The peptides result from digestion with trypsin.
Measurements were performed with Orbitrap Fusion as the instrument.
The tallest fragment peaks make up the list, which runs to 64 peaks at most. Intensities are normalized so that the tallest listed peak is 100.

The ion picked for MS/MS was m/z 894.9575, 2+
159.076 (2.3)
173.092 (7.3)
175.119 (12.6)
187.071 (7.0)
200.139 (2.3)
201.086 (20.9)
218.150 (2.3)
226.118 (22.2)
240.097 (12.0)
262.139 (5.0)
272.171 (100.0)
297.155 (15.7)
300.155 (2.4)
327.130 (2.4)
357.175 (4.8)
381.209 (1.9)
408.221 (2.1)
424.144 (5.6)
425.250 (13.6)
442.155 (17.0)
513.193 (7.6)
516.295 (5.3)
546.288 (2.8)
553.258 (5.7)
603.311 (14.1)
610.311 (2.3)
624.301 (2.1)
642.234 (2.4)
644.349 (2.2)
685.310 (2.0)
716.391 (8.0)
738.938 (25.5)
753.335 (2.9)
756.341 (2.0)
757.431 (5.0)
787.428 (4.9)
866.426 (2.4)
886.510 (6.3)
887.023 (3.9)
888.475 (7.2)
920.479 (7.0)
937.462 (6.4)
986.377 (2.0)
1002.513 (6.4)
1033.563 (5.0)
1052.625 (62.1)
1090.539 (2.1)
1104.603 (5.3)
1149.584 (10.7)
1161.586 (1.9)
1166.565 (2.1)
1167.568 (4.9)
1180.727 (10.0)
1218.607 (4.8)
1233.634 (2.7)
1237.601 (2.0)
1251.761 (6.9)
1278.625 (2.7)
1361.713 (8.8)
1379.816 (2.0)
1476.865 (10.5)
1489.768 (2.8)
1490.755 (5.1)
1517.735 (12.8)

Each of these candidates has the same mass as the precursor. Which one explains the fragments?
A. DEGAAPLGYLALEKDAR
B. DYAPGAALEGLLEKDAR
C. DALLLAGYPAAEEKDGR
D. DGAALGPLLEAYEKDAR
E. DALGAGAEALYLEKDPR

DALGAGAEALYLEKDPR, option E. Counting the matched b and y ions gives 1 for A, 1 for B, 4 for C, 2 for D and 16 for E.

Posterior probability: 0.99
Peak labels: {"y2": 272.17, "b15": 1517.74, "y1": 175.12, "y12": 1361.71, "b2": 187.07, "y7": 920.48, "y9": 1104.60, "y6": 757.43, "y8": 1033.56, "b4": 357.18, "y14": 1489.77, "y10": 1233.63, "b3": 300.16, "a2": 159.08, "y5": 644.35, "b9": 756.34, "b8": 685.31}
Probable co-eluting peptide: AEFDSATQALEAGDYAK/2 at m/z 893.91, with b2 201.09, y2 218.15, y3 381.21, y5 553.26, y6 624.30, y7 753.34, y8 866.43, y9 937.46, y11 1166.57, y12 1237.60